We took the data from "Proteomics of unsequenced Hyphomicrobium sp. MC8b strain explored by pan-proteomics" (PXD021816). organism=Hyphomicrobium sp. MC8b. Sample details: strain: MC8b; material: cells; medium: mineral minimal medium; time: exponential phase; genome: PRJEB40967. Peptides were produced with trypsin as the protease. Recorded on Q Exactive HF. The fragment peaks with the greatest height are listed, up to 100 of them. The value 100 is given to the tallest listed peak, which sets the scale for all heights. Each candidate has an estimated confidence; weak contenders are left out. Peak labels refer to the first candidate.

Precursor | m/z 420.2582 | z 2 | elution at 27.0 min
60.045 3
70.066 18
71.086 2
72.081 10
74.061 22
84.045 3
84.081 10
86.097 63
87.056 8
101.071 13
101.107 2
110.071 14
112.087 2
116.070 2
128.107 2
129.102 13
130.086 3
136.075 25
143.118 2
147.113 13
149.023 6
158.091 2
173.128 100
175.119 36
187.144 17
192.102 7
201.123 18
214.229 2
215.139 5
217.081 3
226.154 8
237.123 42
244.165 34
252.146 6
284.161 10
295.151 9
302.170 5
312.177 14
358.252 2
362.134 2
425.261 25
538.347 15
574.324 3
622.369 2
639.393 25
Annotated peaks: 175.119 y1, 312.177 y2, 425.261 y3, 538.347 y4, 639.393 y5, 201.123 b2, 302.170 b3, 158.091 y1-NH3, 295.151 y2-NH3, 622.369 y5-NH3, 284.161 b3-H2O, 60.045 a1, 173.128 a2, 187.144 internal LT-CO, 215.139 internal LT, 74.061 Imm-T, 86.097 Imm-L/I, 110.071 Imm-H, 112.087 Imm-R-NH3
Suggested sequence: SLTLIHR
Match probability: 99%
Modifications: none
Elemental formula: C37H66N12O10
Calculated monoisotopic mass: 838.5025 Da
Share of listed intensity explained: 62%
Precursor neutral mass: 838.502 Da
Order taken from the database: S1-L2